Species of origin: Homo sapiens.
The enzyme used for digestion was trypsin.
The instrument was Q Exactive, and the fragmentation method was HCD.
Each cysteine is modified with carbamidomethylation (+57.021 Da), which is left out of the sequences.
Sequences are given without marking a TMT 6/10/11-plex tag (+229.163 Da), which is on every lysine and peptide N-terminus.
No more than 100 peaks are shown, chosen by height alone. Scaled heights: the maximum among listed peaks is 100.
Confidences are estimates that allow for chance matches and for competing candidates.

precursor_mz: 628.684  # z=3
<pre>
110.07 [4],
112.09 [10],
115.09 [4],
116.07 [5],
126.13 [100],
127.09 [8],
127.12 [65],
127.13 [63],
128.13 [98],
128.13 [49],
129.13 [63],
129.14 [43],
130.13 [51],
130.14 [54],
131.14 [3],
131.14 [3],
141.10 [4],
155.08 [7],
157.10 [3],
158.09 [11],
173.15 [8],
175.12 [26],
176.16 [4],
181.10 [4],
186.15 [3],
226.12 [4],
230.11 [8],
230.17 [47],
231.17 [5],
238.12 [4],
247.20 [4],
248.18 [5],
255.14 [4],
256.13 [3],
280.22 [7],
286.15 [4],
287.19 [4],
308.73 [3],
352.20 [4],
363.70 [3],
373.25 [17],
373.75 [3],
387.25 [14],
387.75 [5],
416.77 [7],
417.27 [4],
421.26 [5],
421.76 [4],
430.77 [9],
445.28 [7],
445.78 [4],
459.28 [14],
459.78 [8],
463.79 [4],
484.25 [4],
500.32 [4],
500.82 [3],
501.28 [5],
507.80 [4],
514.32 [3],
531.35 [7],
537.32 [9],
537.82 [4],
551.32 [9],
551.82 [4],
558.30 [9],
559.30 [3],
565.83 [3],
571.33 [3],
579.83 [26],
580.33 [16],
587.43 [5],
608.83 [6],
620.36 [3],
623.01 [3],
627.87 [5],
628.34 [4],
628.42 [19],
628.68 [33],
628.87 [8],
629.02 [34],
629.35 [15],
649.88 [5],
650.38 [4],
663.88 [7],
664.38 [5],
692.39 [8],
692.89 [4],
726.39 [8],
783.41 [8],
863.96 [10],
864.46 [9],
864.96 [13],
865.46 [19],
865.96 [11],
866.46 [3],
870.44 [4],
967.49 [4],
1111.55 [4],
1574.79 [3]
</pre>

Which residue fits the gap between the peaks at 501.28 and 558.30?
With a residue mass of 57.02, glycine (G) matches the gap of 57.02.

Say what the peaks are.
112.09 [R-NH3 immonium], 126.13 [reporter ion], 127.09 [GP-CO internal], 127.12 [reporter ion], 127.13 [reporter ion], 128.13 [reporter ion], 128.13 [reporter ion], 129.13 [reporter ion], 129.14 [reporter ion], 130.13 [reporter ion], 130.14 [reporter ion], 131.14 [reporter ion], 131.14 [reporter ion], 155.08 [GP internal], 158.09 [y1-NH3], 175.12 [y1], 226.12 [GPA internal], 230.11 [TGA internal], 230.17 [intact tag], 231.17 [intact tag M+1], 238.12 [GPT-H2O internal], 256.13 [GPT internal], 286.15 [y3-NH3], 363.70 [y8++], 387.25 [b3++], 387.75 [b3++ M+1], 430.77 [b4++], 459.28 [b5++], 459.78 [b5++ M+1], 484.25 [y11++], 501.28 [y5], 507.80 [b6++], 551.32 [b7++], 551.82 [b7++ M+1], 558.30 [y6], 559.30 [y6 M+1], 579.83 [b8++], 580.33 [b8++ M+1], 587.43 [b1], 623.01 [prec-NH3+++], 628.68 [prec+++], 629.02 [prec+++ M+1], 629.35 [prec+++ M+2], 663.88 [b10++], 664.38 [b10++ M+1], 692.39 [b11++], 692.89 [b11++ M+1], 726.39 [y8], 783.41 [y9], 870.44 [y10], 967.49 [y11], 1111.55 [y13]

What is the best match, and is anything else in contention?
KGESGPSGPAGPTGAR
Assignment confidence: 99%